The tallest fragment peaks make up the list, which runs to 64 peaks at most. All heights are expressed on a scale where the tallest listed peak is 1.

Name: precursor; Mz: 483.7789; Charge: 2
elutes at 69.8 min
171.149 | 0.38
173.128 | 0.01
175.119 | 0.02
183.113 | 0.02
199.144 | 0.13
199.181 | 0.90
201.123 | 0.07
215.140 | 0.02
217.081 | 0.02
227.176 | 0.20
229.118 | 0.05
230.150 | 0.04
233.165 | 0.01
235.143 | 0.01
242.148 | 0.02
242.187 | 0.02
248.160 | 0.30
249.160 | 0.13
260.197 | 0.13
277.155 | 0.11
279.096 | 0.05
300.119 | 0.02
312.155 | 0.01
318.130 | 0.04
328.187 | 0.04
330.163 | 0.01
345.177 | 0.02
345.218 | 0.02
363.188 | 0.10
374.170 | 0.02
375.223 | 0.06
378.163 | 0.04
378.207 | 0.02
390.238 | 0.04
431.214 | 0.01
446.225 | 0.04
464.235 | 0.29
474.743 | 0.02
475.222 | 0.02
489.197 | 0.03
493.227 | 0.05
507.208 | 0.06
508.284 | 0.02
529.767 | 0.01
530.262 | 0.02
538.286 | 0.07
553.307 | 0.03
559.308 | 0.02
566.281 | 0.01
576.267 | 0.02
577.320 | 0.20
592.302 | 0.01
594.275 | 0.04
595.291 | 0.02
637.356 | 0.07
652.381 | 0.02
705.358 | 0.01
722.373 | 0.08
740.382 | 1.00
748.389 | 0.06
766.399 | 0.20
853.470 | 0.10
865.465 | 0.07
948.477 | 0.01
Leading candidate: LIYLTDTK (prob. 0.99)
Chemical formula: C45H75N9O14
Calculated monoisotopic mass: 965.5433 Da
Precursor mass error: -0.1 ppm
Bond coverage: 6 of 7
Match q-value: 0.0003
Source protein: Acetylglutamate kinase (argB, O67848)
Protein positions: 214-221
Organism: Aquifex aeolicus
Stretches of unproven order: T7-K8
Ions assigned: a2 = 199.18; internal LT = 215.14; internal TD = 217.08; b2 = 227.18; y2-H2O = 230.15; y2 = 248.16; internal IY-CO = 249.16; internal IY = 277.16; internal TDT-H2O = 300.12; internal LTD-H2O = 312.16; internal TDT = 318.13; internal LTD = 330.16; y3-H2O = 345.18; y3 = 363.19; b3 = 390.24; internal LTDT = 431.21; y4-H2O = 446.23; y4 = 464.24; internal YLTD = 493.23; y5-H2O = 559.31; y5 = 577.32; y6-H2O = 722.37; y6 = 740.38; y7 = 853.47
Likely also present: VVEVYDLK (2+), giving b2 = 199.14; y2 = 260.20; b3 = 328.19; y3 = 375.22; y4 = 538.29; y5 = 637.36; y6 = 766.40; y7 = 865.47

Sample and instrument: Species of origin: Aquifex aeolicus. The sample: strain: VF5; material: cells; medium: SME mineral medium with H2/CO2 and thiosulfate; time: late exponential phase; extract: soluble fraction. Digested with trypsin. Spectra were acquired by HCD fragmentation; the instrument was Q Exactive.